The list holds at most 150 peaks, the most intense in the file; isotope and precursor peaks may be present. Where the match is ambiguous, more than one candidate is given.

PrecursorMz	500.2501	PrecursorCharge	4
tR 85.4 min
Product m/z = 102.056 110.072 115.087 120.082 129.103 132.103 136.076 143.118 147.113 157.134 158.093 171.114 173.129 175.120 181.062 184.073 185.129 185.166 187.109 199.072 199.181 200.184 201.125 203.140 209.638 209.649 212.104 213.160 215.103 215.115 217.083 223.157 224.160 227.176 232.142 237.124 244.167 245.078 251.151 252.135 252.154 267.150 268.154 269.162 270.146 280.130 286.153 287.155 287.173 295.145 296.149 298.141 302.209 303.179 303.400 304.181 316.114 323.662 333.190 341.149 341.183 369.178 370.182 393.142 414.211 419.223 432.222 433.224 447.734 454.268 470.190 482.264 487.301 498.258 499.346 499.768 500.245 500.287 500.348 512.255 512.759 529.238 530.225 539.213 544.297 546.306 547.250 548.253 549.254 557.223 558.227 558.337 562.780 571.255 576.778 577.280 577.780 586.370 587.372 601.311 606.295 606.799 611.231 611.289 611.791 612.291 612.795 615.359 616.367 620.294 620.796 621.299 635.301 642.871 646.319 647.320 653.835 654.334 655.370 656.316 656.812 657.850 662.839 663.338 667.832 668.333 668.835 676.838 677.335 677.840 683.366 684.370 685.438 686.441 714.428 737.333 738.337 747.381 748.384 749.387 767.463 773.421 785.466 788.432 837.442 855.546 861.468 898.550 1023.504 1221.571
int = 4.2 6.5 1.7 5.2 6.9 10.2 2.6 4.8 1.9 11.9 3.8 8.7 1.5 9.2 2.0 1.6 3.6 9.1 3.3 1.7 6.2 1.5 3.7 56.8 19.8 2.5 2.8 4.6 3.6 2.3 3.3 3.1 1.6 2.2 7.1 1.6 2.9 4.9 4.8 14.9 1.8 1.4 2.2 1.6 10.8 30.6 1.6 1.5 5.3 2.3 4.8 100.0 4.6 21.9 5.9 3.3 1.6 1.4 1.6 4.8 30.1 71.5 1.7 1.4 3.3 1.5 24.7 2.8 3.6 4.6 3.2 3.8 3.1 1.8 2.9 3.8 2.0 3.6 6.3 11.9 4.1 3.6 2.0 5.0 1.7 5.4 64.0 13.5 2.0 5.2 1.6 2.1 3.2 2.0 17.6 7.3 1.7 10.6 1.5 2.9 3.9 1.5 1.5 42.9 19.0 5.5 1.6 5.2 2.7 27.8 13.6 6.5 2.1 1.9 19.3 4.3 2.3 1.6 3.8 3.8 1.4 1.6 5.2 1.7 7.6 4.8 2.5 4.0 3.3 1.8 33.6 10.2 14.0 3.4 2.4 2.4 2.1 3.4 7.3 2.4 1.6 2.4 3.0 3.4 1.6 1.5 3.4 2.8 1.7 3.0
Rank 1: FRLEHPGGEESLVDEAGR (99%)
Modified residues: none
Precursor error: +5.5 ppm
Intensity explained: 42%
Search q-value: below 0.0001
Neutral mass: 1996.971 Da
Residues whose order the peaks leave open: F1-E4, P6-G7
Marked peaks:
- immonium E, 102.056
- immonium H, 110.072
- immonium F, 120.082
- y1-NH3, 158.093
- y1, 175.120
- internal-PGG, 212.104
- y2-NH3, 215.115
- y2, 232.142
- y3-NH3, 286.153
- y3, 303.179
- y3 13C, 304.181
- internal-GEE, 316.114
- y6++, 323.662
- internal-PGGE, 341.149
- y4-H2O, 414.211
- b7++, 419.223
- y4, 432.222
- y4 13C, 433.224
- b8++, 447.734
- internal-PGGEE, 470.190
- b9++, 512.255
- b9++ 13C, 512.759
- y5-H2O, 529.238
- y5-NH3, 530.225
- b4, 546.306
- y5, 547.250
- y5 13C, 548.253
- y5 13C2, 549.254
- internal-PGGEES, 557.223
- internal-PGGEES 13C, 558.227
- b10++, 576.778
- b10++ 13C, 577.280
- b10++ 13C2, 577.780
- b11-H2O++, 611.289
- b11-H2O++ 13C, 611.791
- b11-H2O++ 13C2, 612.291
- b11-H2O++ 13C3, 612.795
- b11++, 620.294
- b11++ 13C, 620.796
- b11++ 13C2, 621.299
- y6, 646.319
- y6 13C, 647.320
- a5, 655.370
- b12-H2O++, 667.832
- b12-H2O++ 13C, 668.333
- b12-H2O++ 13C2, 668.835
- b12++, 676.838
- b12++ 13C, 677.335
- b12++ 13C2, 677.840
- b5, 683.366
- b5 13C, 684.370
- b7, 837.442
- b9, 1023.504
- b11-H2O, 1221.571
Another precursor seems to contribute: GSGIVVQLAR, charge 2, m/z 500.30; its peaks: y4 487.301, y5 586.370, y6 685.438, y8 855.546

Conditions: organism=Drosophila melanogaster. Protein cleavage by trypsin. The technique used to fragment the peptides was HCD.